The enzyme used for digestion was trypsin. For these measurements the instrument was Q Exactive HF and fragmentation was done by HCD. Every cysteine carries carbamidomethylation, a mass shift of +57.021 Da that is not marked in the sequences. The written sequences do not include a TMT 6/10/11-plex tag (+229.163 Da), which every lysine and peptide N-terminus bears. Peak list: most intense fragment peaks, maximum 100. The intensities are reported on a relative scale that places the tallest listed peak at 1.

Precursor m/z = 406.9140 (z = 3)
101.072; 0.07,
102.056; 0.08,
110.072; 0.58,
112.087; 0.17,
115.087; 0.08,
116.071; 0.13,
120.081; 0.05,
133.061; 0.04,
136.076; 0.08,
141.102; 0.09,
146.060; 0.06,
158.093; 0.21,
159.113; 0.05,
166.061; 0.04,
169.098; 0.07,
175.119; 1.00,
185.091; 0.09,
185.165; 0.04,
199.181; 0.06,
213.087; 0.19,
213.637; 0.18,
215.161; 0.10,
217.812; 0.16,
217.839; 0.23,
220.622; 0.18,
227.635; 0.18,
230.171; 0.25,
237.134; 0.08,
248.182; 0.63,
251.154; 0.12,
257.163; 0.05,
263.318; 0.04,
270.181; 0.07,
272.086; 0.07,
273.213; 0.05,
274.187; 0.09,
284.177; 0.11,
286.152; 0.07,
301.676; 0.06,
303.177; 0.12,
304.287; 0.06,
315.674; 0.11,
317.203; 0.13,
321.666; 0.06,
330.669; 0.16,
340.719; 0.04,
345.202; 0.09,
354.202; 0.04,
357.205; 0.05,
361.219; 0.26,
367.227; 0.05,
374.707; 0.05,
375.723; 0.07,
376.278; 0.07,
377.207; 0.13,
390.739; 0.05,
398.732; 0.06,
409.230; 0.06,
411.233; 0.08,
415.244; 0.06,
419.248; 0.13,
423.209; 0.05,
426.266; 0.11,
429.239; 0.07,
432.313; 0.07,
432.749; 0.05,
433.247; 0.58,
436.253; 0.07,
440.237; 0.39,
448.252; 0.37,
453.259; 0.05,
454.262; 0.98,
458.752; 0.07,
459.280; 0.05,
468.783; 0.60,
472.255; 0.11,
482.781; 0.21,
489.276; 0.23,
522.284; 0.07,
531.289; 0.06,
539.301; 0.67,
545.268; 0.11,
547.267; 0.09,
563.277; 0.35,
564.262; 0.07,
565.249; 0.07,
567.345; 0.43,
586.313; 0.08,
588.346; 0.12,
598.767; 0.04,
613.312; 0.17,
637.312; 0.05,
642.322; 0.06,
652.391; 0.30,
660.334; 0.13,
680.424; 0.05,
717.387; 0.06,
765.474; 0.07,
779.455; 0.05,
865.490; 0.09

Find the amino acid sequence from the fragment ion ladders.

The uncharged mass of the precursor at m/z 406.9140 (3+) is 1217.720 Da.

Starting from water plus a proton (19.018), the y series reads from the C-terminus:
y1 175.119: +156.101 = R
y2 303.177: +128.058 = Q
y3 440.237: +137.060 = H
y4 539.301: +99.064 = V
y5 652.391: +113.090 = L/I
y6 765.474: +113.083 = L/I
Remainder from the last y ion to MH+: 453.25 = a gap consistent with H + S, after taking off the terminal +229.16

In the b series, reading runs from the N-terminus and begins at a proton (1.007):
b1 317.203: +316.196 = S with the terminal +229.16
b2 454.262: +137.059 = H
b3 567.345: +113.083 = L/I
b4 680.424: +113.079 = L/I

matched_peptide = SHLIVHQR; calculated_mass = 1217.720 Da. Note that the steps do not separate L from I.

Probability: 0.99
Fragment assignments:
- imm Q, 101.072
- imm H, 110.072
- imm R-NH3, 112.087
- y1-NH3, 158.093
- y1, 175.119
- y3(2+), 220.622
- b2(2+), 227.635
- tag ion, 230.171
- b3(2+), 284.177
- y2-NH3, 286.152
- y2, 303.177
- b1, 317.203
- b4(2+), 340.719
- y3-NH3, 423.209
- a2, 426.266
- b2-H2O, 436.253
- y3, 440.237
- b2, 454.262
- y4-NH3, 522.284
- y4, 539.301
- b3, 567.345
- y5, 652.391
- b4, 680.424
- y6, 765.474